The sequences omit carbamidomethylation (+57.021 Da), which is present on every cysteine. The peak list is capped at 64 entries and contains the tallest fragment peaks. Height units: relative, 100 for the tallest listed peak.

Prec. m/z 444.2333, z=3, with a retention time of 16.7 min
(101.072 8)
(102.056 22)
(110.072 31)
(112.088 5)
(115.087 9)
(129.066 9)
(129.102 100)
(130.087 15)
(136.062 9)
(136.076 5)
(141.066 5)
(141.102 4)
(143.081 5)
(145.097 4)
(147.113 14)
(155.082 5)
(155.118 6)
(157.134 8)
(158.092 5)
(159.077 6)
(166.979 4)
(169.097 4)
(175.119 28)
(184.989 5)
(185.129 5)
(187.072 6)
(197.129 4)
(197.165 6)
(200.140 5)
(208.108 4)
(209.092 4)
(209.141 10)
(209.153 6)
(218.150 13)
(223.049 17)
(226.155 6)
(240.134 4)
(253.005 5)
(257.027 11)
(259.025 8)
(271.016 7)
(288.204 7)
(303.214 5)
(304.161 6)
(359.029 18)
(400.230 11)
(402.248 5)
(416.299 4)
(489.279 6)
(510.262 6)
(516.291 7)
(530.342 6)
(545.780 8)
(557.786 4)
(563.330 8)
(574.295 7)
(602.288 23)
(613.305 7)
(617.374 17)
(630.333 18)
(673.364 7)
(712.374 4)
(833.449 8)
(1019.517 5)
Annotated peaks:
y1 175.12
y2 288.20
y3 402.25
y4 516.29
y5 630.33
b6 602.29
y1-NH3 158.09
y5-NH3 613.31
y6-NH3 712.37
a6 574.30
immonium E 102.06
immonium R-NH3 112.09
Best hit: ARETSGVNNNIR [almost certain]
Formula: C52H91N21O20
Calculated mass: 1329.6749 Da
Bond coverage: 6 of 11
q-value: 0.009
Precursor neutral mass: 1329.678 Da
Residues the ladder does not order: A1-G6

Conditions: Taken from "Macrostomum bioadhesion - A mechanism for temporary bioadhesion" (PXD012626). The sample was obtained from Macrostomum lignano. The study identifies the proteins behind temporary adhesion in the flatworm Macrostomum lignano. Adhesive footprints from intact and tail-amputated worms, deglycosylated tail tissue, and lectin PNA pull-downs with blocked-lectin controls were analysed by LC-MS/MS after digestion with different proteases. The protease used was trypsin. The instrument was Q Exactive, and the fragmentation method was HCD.